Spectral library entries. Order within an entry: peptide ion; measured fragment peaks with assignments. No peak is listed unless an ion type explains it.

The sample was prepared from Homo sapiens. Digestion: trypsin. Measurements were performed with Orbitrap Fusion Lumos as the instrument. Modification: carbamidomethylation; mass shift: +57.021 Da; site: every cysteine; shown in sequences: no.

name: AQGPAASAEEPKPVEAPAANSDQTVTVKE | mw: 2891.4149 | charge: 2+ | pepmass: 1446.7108
Product m/z  Relative intensity  label
226.155  152  internal-PK
240.133  118  internal-PAA
276.155  451  y2
337.149  162  b4-NH3
408.187  374  b5-NH3
476.272  640  y4
496.252  245  b6
556.240  166  internal-PAANSD
575.343  307  y5
654.323  231  b8
676.385  191  y6
765.359  171  b9-H2O
783.364  267  b9
804.448  502  y7
884.404  238  a10
894.400  242  b10-H2O
912.408  999  b10
1120.543  206  y10
1137.546  364  b12
1191.583  344  y11
1200.061  159  b25-H2O^2+
1300.607  225  b27-NH3^2+
1359.672  843  y13
1430.706  529  y14
1437.711  377  precursor-H2O^2+
1438.204  805  precursor-NH3^2+
1462.714  308  b15
1533.747  611  b16
1559.767  235  y15
1755.878  623  y17
1981.016  583  y19
$$$$
Certainty: confident, 99%

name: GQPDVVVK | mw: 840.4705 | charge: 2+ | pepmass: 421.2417
Product m/z  Relative intensity  label
101.071  16  immonium Q
129.102  124  y1-H2O
130.085  83  y1-NH3
147.112  176  y1
158.092  63  a2
169.060  631  b2-NH3
171.151  26  internal-VV-CO
185.091  25  internal-PD-CO
186.087  459  b2
199.144  50  internal-VV
213.087  234  internal-PD
226.119  26  internal-QP
228.170  34  y2-H2O
246.181  168  y2
312.155  677  internal-PDV
328.702  198  y6^2+
345.249  139  y3
411.224  599  internal-PDVV
413.240  23  internal-DVVV
444.318  207  y4
510.291  125  internal-PDVVV
559.340  151  y5
656.397  999  y6
767.427  36  y7-NH3
$$$$
Certainty: confident, 99%

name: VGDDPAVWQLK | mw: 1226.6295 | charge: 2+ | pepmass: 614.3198
Product m/z  Relative intensity  label
129.102  174  a2
130.086  80  y1-NH3
147.112  129  y1
157.097  214  b2
159.091  62  immonium W
169.097  108  internal-PA
260.198  119  y2
268.164  81  internal-PAV
272.124  218  b3
288.082  112  internal-GDD
315.145  58  internal-WQ
387.150  387  b4
388.254  100  y3
421.250  243  y7^2+
555.237  107  b6
574.335  449  y4
582.300  86  internal-PAVWQ
605.316  65  precursor-H2O^2+
673.400  166  y5
695.382  64  internal-PAVWQL
744.442  176  y6
841.492  999  y7
956.520  148  y8
1071.550  154  y9
1128.564  402  y10
$$$$
Certainty: confident, 99%

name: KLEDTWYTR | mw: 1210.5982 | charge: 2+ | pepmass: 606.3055
Product m/z  Relative intensity  label
175.118  96  y1
214.191  17  a2
224.175  53  b2-H2O
225.159  52  b2-NH3
242.186  90  b2
259.139  20  y2-NH3
276.166  44  y2
353.219  31  b3-H2O
371.228  33  b3
422.203  20  y3-NH3
439.230  72  y3
486.256  66  b4
597.300  33  precursor-H2O^2+
597.794  153  precursor-NH3^2+
625.308  118  y4
726.357  361  y5
823.367  23  y6-H2O
841.383  293  y6
936.448  18  b7
952.412  86  y7-H2O
970.424  999  y7
1065.494  20  y8-H2O
1083.508  817  y8
$$$$
Certainty: confident, 99%